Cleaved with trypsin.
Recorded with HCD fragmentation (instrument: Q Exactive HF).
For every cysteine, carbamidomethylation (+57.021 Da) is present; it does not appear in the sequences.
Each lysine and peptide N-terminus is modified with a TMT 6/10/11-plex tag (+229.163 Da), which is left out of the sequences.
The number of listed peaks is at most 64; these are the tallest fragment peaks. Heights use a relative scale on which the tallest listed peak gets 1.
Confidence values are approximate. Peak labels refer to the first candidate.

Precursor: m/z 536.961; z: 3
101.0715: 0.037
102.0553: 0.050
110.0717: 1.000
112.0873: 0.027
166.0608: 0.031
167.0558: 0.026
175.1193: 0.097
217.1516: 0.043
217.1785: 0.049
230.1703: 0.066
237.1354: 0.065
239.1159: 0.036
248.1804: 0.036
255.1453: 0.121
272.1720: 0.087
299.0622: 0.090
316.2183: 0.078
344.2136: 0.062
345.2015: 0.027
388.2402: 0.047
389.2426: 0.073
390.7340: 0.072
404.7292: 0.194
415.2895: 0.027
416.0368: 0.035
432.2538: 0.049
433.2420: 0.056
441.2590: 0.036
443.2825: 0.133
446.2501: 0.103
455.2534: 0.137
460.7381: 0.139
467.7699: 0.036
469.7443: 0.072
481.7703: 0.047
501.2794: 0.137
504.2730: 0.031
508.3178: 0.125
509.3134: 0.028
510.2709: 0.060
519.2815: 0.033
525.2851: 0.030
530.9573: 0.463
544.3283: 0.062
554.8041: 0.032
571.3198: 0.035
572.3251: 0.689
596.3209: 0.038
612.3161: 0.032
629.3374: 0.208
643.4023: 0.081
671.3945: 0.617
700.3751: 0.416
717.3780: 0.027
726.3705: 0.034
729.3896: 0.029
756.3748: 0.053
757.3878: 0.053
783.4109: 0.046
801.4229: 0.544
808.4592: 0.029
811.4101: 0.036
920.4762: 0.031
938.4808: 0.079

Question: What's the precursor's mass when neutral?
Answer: 1607.861 Da [(m/z − 1.00728) × 3].

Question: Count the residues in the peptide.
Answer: Peptide length = 12 residues.

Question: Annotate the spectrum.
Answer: 101.07: imm. Q; 102.06: imm. E; 110.07: imm. H; 112.09: imm. R-NH3; 175.12: y1; 230.17: intact tag; 237.14: int. VH; 239.12: int. HT; 255.15: y2-NH3; 272.17: y2; 316.22: a1; 344.21: b1; 404.73: b5^2+; 415.29: a2; 443.28: b2; 446.25: b6-H2O^2+; 455.25: b6^2+; 460.74: y8-H2O^2+; 469.74: y8^2+; 481.77: b7-H2O^2+; 501.28: y4; 510.27: y9-H2O^2+; 519.28: y9^2+; 530.96: prec-H2O^3+; 544.33: a3; 554.80: b8^2+; 572.33: b3; 596.32: b9-H2O^2+; 612.32: y5-NH3; 629.34: y5; 643.40: a4; 671.39: b4; 700.38: y6; 783.41: y7-H2O; 801.42: y7; 808.46: b5; 920.48: y8-H2O; 938.48: y8

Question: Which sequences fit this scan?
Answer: {"NVEVHTAQTQPR": "high"}

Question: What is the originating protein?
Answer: Ig gamma-2B chain C region (Igh-1a, P20761), residues 167 to 178 (not unique: other genes encoding it, 1).

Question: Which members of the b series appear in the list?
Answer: b1, b2, b3, b4, b5, b6 and b8.

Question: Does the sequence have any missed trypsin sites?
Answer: No.